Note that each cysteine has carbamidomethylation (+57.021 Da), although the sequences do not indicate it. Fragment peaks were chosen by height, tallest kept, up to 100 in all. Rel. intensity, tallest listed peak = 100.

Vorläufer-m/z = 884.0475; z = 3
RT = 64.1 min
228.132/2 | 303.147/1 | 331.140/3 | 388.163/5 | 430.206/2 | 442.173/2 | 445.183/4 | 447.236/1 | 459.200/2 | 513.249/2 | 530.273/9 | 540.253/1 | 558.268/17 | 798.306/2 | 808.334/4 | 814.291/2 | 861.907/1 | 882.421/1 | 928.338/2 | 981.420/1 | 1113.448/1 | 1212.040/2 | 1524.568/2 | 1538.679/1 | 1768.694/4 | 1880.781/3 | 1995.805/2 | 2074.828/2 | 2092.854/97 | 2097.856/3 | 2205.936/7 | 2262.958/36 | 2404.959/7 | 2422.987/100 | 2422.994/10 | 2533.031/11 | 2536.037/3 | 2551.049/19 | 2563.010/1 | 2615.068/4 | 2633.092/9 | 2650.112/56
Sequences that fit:
1. VQCGLPDITAAHCDAINCCFDGR (prob. 99%)
PTMs: only the fixed ones; Elemental formula: C107H168N34O37S4; Calculated monoisotopic mass: 2649.1192 Da; Matched intensity: 69%; Cleavages seen: 12 of 22; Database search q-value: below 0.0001; Observed mass: 2649.121 Da; Order taken from the database: I8-A10, H12-D14, A15-I16, C18-R23
Fragment assignments: y6 = 814.291, y7 = 928.338, y12 = 1524.568, y13^2+ = 798.306, y16 = 1880.781, y17 = 1995.805, y18 = 2092.854, y19 = 2205.936, y20 = 2262.958, y21 = 2422.994, y21^3+ = 808.334, y22 = 2551.049, b2 = 228.132, b3 = 388.163, b4 = 445.183, b5 = 558.268, b14 = 1538.679, y18-H2O = 2074.828, y21-H2O = 2404.959, y22-H2O = 2533.031, b5-H2O = 540.253, a5 = 530.273, p = 2650.112, CGL internal = 331.140, QCGL internal = 459.200

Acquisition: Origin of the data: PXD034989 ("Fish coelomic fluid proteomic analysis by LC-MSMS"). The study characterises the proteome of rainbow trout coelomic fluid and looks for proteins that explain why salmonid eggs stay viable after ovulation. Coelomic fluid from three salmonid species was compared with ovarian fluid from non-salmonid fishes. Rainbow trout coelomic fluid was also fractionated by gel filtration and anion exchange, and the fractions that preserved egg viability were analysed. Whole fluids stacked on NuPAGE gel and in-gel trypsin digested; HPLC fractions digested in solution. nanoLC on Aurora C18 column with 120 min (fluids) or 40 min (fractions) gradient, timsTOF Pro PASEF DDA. Proteolysis was carried out with trypsin. Instrument | timsTOF Pro.